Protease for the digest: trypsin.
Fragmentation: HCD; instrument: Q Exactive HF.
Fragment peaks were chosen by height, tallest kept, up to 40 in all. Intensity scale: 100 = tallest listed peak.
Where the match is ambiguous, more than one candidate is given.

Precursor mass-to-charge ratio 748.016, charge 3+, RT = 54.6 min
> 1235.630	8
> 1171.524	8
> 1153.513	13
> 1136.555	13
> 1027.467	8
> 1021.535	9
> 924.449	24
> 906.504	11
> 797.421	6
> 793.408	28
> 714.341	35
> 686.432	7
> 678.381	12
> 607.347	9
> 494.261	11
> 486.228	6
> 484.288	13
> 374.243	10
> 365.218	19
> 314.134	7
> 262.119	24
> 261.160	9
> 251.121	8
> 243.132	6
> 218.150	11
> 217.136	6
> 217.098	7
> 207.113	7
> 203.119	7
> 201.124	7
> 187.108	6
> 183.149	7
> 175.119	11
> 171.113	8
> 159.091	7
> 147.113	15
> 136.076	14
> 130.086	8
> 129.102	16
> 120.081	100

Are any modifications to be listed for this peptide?
No reportable modification.

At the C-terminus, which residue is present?
Lysine (K)

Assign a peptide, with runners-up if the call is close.
DDVRVEPTDGSFMDAIEFAK - 0.99

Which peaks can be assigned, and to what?
y1	147.11
y2	218.15
y3	365.22
y4	494.26
y5	607.35
y6	678.38
y7	793.41
y8	924.45
b4	486.23
b6	714.34
b9	1027.47
b11	1171.52
y1-H2O	129.10
y1-NH3	130.09
y2-NH3	201.12
b11-H2O	1153.51
int(IE)	243.13
int(PTD)	314.13
int(VRVE)	484.29
Imm-F	120.08

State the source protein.
Hydroxyacid-oxoacid transhydrogenase, mitochondrial (Adhfe1, Q8R0N6), residues 106 to 125.

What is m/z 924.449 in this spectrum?
At m/z 924.449 the ion is y8, which denotes the last 8 residues (MDAIEFAK), charge 1+.